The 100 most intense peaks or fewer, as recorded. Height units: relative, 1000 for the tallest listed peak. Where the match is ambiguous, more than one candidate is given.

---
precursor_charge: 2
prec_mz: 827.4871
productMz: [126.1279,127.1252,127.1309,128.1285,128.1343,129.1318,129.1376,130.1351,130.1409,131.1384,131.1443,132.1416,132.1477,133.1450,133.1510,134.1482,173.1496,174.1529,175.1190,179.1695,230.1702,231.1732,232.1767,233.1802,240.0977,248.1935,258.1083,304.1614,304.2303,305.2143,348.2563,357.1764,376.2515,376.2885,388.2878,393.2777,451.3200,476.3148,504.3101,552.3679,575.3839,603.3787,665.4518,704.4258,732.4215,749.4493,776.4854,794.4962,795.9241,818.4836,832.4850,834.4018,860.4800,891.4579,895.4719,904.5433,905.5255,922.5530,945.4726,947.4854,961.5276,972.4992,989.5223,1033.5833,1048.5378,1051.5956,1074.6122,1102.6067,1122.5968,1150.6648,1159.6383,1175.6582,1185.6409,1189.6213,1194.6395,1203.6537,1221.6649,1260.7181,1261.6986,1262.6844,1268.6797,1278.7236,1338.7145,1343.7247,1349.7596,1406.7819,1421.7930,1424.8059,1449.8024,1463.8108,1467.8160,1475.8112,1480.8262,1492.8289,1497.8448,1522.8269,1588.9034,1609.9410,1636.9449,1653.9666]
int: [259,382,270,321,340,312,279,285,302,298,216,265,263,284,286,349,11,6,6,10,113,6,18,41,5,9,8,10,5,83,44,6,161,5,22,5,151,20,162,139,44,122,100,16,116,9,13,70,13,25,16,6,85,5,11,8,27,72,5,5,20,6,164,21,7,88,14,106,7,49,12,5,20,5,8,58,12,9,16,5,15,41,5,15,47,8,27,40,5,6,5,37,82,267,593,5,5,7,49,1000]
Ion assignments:
- 126.1279: reporter
- 127.1252: reporter
- 127.1309: reporter
- 128.1285: reporter
- 128.1343: reporter
- 129.1318: reporter
- 129.1376: reporter
- 130.1351: reporter
- 130.1409: reporter
- 131.1384: reporter
- 131.1443: reporter
- 132.1416: reporter
- 132.1477: reporter
- 133.1450: reporter
- 133.1510: reporter
- 134.1482: reporter
- 240.0977: internal EQ-H2O
- 258.1083: internal EQ
- 305.2143: cleaved tag
- 348.2563: a1
- 357.1764: internal QVE
- 376.2515: b1
- 451.3200: y1
- 476.3148: a2
- 504.3101: b2
- 552.3679: y2
- 575.3839: a3
- 603.3787: b3
- 665.4518: y3
- 704.4258: a4
- 732.4215: b4
- 776.4854: y4-H2O
- 794.4962: y4
- 818.4836: parent-H2O 2+
- 832.4850: a5
- 860.4800: b5
- 904.5433: y5-H2O
- 905.5255: y5-NH3
- 922.5530: y5
- 961.5276: a6
- 972.4992: b6-NH3
- 989.5223: b6
- 1033.5833: y6-H2O
- 1051.5956: y6
- 1074.6122: a7
- 1102.6067: b7
- 1150.6648: y7
- 1175.6582: a8
- 1185.6409: b8-H2O
- 1203.6537: b8
- 1260.7181: y8-H2O
- 1261.6986: y8-NH3
- 1278.7236: y8
- 1653.9666: parent
Putative peptide: (+304.21)-AQVEQELTK(+304.21) - 99%
PTMs: a TMTpro tag on the N-terminus and a TMTpro tag on K9
Formula: C60[13C]14H126N14[15N]4O23
Calculated mass: 1652.9594 Da
Error: +0.1 ppm
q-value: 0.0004
Protein: Plectin isoform X1 (LOC103048428, A0A9F3QTW4)
Protein positions: 2182-2190

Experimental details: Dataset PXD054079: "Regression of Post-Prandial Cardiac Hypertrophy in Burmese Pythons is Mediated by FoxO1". Sample origin: Python bivittatus. Conditions of this sample: material: heart ventricle tissue; mixed: pooled feeding timepoints (TMT multiplex). The digest was prepared with trypsin. Measured on Q Exactive HF-X. Processing: isotope clusters collapsed and converted to charge 1; other peaks left as measured.